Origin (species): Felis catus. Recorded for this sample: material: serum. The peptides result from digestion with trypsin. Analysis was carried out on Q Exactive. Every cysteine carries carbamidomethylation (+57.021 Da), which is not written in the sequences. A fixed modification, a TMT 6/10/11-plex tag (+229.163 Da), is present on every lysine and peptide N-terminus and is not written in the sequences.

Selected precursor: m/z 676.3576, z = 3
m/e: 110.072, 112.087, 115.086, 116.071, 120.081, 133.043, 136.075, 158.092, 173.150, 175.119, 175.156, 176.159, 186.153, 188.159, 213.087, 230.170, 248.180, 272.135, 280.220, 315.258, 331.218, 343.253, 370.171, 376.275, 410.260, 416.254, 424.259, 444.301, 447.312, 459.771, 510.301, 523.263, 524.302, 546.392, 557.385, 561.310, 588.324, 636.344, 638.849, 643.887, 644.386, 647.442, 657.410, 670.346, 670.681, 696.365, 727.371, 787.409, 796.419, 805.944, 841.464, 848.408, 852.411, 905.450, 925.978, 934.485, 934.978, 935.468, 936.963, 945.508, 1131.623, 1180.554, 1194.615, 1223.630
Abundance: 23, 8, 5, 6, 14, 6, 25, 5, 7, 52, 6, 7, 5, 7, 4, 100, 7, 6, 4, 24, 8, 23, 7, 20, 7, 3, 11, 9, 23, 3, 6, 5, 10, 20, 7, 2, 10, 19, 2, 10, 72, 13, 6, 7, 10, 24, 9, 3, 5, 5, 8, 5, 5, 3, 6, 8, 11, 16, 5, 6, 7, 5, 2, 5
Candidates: {"KMEAEQTDLSFNR": "99%"}
Elemental formula: C81[13C]8H145N21[15N]2O28S
Precursor mass error: -2.4 ppm
Bonds covered: 9 of 12
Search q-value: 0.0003
Protein: Beta-2-microglobulin (B2M, Q5MGS7)
Species: Felis catus
Precursor neutral mass: 2026.051 Da
Residues whose order the peaks leave open: K1-E3, F11-N12
Identified fragments: y1 at 175.119, y4 at 523.263, y5 at 636.344, y7 at 852.411, y10 at 1180.554, b3^2 at 424.259, b4^2 at 459.771, b5^2 at 524.302, b6^2 at 588.324, b7^2 at 638.849, b8^2 at 696.365, b10^2 at 796.419, y1-NH3 at 158.092, y2-NH3 at 272.135, b10-H2O^2 at 787.409, parent-H2O^3 at 670.346, parent-NH3^3 at 670.681, imm. R-NH3 at 112.087, imm. F at 120.081, cleaved tag at 230.170